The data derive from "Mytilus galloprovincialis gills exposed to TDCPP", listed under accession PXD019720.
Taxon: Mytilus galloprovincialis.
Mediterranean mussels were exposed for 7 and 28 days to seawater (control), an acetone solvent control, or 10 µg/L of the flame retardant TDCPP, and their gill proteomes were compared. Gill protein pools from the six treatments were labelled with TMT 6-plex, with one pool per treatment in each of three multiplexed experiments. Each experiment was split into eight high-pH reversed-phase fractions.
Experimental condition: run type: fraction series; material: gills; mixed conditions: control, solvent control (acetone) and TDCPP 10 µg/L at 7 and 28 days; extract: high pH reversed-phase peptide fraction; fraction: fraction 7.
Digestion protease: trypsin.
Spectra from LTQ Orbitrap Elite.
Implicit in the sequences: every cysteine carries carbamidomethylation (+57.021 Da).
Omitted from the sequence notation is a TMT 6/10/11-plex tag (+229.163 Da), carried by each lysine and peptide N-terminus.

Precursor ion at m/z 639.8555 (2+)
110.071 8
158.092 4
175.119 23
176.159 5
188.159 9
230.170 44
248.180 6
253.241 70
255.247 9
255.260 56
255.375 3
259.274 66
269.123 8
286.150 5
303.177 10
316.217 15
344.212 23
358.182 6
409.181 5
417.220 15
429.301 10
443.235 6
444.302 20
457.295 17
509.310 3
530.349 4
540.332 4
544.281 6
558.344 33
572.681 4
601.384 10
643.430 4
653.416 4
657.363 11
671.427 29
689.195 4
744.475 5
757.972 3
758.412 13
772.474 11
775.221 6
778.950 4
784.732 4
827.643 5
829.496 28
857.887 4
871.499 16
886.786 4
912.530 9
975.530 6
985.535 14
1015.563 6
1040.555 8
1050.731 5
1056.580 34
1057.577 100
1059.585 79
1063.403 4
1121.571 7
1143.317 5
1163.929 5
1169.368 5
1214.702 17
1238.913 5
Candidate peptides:
* NLTLTGM(ox)QR | 99%
PTMs: oxidation on M7; Molecular formula: C50[13C]4H96N15[15N]O17S; Theoretical neutral mass: 1277.6965 Da; Explained intensity: 35%; Bonds covered: 8 of 8; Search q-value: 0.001; Source protein: Tektin (MGAL_10B039022, A0A8B6CY60); Taxon: Mytilus galloprovincialis; Stretches of unproven order: none
Ions assigned: 175.12 (y1), 303.18 (y2), 344.21 (b1), 457.30 (b2), 558.34 (b3), 671.43 (b4), 772.47 (b5), 829.50 (b6), 158.09 (y1-NH3), 286.15 (y2-NH3), 443.24 (y4-CH4SO), 544.28 (y5-CH4SO), 657.36 (y6-CH4SO), 758.41 (y7-CH4SO), 871.50 (y8-CH4SO), 540.33 (b3-H2O), 653.42 (b4-H2O), 912.53 (b7-CH4SO), 316.22 (a1), 429.30 (a2), 530.35 (a3), 643.43 (a4), 744.48 (a5), 230.17 (tag ion)